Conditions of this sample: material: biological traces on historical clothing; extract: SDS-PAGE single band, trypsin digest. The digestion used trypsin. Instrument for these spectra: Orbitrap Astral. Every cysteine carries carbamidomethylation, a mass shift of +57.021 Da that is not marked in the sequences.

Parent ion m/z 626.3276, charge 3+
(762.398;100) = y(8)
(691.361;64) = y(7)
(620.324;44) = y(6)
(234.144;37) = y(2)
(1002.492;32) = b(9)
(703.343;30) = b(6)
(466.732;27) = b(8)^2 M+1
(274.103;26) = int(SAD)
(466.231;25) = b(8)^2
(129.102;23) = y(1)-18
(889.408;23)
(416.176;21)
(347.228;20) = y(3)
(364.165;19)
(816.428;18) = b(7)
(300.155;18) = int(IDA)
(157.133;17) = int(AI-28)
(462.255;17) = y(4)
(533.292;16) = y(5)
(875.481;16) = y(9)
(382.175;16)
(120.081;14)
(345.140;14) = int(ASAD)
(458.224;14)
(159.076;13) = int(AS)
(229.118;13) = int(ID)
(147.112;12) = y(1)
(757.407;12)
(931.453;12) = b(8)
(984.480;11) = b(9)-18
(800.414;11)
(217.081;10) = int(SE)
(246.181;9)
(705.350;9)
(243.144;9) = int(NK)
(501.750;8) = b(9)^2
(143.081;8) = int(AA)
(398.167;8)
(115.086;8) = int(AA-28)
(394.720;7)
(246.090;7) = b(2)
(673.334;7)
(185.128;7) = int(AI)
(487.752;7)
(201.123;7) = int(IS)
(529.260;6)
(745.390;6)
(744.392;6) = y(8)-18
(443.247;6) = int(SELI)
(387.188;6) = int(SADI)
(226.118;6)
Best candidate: MNKSELIDAIAASADISK
Est. probability: 99%
PTMs: none; Calculated mass: 1875.9612 Da; Mass error: -0.1 ppm; Bonds covered: 13 of 17; Residues the ladder does not order: M1-N2, K3-L6